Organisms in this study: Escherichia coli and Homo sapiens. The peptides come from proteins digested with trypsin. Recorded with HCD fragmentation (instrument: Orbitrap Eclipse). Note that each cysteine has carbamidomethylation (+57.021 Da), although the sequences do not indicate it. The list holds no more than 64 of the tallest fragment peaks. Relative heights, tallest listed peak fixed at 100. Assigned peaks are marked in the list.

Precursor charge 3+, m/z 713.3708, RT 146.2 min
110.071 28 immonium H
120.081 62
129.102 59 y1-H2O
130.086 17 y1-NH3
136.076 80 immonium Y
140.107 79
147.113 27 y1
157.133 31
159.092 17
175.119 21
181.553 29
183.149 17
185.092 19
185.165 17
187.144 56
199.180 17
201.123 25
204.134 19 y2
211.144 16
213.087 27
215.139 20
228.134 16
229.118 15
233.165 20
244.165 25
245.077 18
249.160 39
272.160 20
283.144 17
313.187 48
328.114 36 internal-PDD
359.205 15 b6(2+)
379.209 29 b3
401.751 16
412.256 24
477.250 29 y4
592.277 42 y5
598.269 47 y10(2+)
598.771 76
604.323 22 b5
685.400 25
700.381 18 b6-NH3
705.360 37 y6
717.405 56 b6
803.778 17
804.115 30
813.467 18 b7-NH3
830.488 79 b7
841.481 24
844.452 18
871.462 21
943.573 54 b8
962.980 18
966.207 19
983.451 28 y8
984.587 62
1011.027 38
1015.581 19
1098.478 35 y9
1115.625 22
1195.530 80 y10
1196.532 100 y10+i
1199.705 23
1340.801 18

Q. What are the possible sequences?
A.
- QLHPQLLLPDDYLDCLGK: firm

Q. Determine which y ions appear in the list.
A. y1, y2, y4, y5, y6, y8, y9 and y10.